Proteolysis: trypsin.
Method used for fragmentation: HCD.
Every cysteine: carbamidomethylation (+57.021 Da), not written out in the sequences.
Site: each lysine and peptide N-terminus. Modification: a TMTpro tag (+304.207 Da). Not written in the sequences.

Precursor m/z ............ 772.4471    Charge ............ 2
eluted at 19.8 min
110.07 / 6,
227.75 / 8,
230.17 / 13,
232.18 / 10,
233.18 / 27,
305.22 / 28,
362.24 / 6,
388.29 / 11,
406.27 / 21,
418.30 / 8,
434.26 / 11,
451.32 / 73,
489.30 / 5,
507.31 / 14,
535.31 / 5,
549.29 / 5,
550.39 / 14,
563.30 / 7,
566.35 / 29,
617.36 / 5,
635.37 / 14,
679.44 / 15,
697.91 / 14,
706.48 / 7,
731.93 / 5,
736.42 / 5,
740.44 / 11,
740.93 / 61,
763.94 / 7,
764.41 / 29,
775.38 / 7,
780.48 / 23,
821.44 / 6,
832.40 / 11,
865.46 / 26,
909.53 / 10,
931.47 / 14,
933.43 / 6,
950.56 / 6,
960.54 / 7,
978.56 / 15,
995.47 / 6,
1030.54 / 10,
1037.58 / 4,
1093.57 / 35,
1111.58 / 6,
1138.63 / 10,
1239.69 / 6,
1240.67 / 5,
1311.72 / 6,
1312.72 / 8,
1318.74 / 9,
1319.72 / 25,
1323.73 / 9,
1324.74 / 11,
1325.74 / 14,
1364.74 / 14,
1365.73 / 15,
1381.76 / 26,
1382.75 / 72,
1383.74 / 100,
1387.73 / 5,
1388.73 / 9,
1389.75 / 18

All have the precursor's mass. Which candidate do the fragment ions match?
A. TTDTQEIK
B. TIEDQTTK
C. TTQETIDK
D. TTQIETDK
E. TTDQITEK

C (TTQETIDK).

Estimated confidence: 0.99
Ions assigned: tag ion 305.22, b1 406.27, y1 451.32, b2-H2O 489.30, b2 507.31, y2 566.35, b3-H2O 617.36, b3 635.37, y3 679.44, a4 736.42, prec-NH3²⁺ 763.94, b4 764.41, y4 780.48, b5 865.46, y5 909.53, a6 950.56, b6-H2O 960.54, b6 978.56, y6 1037.58, b7 1093.57, y7 1138.63